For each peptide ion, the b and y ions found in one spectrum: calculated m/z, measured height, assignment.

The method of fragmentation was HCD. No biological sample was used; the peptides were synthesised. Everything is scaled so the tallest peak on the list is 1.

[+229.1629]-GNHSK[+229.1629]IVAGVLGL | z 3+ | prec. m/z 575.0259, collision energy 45
132.102 0.37 y1
189.123 0.31 y2
269.650 0.33 b3++
287.192 0.07 b1
302.207 0.05 y3
313.166 0.40 b4++
401.235 0.29 b2
491.795 1.00 b5++
538.294 0.13 b3
548.337 0.83 b6++
597.872 0.61 b7++
625.326 0.07 b4
633.390 0.52 b8++
661.901 0.73 b9++
711.435 0.05 b10++
982.583 0.01 b5
1095.667 0.01 b6
1322.794 0.01 b9

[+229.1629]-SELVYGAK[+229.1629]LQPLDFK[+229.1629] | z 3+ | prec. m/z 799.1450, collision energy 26
317.202 0.04 b1
376.276 0.07 y1
424.758 0.02 y5++
446.245 0.08 b2
488.787 0.02 y6++
523.344 0.46 y2
559.329 0.07 b3
638.371 0.06 y3
653.892 0.19 b8++
658.397 0.09 b4
710.434 0.24 b9++
723.958 0.06 y8++
751.455 0.02 y4
759.476 0.04 y9++
774.464 1.00 b10++
787.987 0.11 y10++
821.461 0.05 b5
822.990 0.02 b11++
848.508 0.40 y5
869.519 0.13 y11++
878.482 0.01 b6
879.532 0.07 b12++
919.053 0.05 y12++
937.045 0.37 b13++
949.519 0.02 b7
975.595 0.05 y13++
976.567 0.07 y6
1010.580 0.02 b14++
1040.116 0.02 y14++
1089.651 0.02 y7

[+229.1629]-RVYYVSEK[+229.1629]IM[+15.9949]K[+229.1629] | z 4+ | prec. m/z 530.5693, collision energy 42
193.639 0.58 b1++
243.174 0.12 b2++
324.705 0.38 b3++
376.276 1.00 y1
386.271 0.30 b1
406.237 0.70 b4++
455.771 0.52 b5++
495.294 0.70 b8+++
497.330 0.05 y4++
499.287 0.43 b6++
523.311 0.48 y2
532.989 0.25 b9+++
561.852 0.05 y5++
563.808 0.65 b7++
605.367 0.22 y6++
636.395 0.10 y3
648.403 0.20 b3
736.433 0.05 y8++
742.437 0.40 b8++
798.979 0.10 b9++
811.466 0.30 b4
872.497 0.27 b10++
910.535 0.15 b5
997.567 0.05 b6
1126.609 0.22 b7